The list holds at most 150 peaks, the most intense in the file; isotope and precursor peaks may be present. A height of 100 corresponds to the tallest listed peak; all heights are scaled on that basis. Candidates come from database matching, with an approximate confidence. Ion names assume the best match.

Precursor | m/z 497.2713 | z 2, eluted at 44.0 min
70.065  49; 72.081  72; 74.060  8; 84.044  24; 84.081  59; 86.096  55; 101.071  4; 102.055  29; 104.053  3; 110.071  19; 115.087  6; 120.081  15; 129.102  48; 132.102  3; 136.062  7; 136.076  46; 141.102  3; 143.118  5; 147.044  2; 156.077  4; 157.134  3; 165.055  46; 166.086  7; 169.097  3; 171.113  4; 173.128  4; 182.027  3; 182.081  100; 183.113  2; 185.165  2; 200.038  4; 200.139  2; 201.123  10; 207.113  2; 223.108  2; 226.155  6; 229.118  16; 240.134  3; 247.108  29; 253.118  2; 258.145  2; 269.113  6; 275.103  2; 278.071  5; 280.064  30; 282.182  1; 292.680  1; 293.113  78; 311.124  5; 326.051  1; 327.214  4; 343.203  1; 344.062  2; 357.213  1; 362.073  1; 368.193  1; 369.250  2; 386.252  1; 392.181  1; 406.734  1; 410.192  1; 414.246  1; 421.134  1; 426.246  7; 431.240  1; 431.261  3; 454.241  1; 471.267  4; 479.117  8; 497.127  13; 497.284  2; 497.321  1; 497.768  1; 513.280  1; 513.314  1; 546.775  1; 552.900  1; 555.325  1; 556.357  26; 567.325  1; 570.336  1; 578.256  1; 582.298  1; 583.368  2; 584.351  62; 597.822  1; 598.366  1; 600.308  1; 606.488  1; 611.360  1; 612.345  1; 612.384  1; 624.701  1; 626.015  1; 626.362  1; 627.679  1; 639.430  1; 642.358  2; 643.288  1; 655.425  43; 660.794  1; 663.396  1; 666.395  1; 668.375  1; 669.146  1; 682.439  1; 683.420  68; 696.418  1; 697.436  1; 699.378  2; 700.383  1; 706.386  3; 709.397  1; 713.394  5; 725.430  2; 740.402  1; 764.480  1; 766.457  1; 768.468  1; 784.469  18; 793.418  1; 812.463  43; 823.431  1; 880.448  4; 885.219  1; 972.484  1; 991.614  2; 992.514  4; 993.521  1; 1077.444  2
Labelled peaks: y1 182.081, y2 311.124, y3 410.192, y7 823.431, b2 171.113, b3 327.214, b4 414.246, b5 471.267, b6 584.351, b6++ 292.680, b7 683.420, b8 812.463, b8++ 406.734, y2-H2O 293.113, y3-H2O 392.181, b5-NH3 454.241, b6-NH3 567.325, b7-NH3 666.395, a2 143.118, a4 386.252, a6 556.357, a7 655.425, a8 784.469, internal VE-CO 201.123, internal VE 229.118, internal SGI-H2O 240.134, internal SGI 258.145, internal SGIV 357.213, imm. V 72.081, imm. E-H2O 84.044, imm. L/I 86.096, imm. E 102.055, imm. Y 136.076
Peptide call: AVRSGIVEY (confidence 0.99)
Modifications: none
Theoretical neutral mass: 992.5291 Da
Share of listed intensity explained: 60%
Cleavages seen: 7 of 8
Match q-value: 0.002
Protein match: DNA primase small subunit (PRIM1, P49642)
Protein positions: 180-188
Taxon: Homo sapiens
Precursor neutral mass: 992.528 Da

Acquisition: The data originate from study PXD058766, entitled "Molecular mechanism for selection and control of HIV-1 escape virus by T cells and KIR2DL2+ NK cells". Species in the dataset: Homo sapiens and Human immunodeficiency virus 1. Experimental condition: strain: CD4.221-C*12:02; material: B lymphoblastoid cells; treatment: HIV-1 NL4-3 PolV472A infection; genotype: virus Pol V472A mutant; time: 3 days post infection; extract: HLA class I peptides (W6/32 immunoprecipitation); fraction: even fraction pool. Note that the peptides were measured with no protease digestion. Source instrument: Q Exactive HF.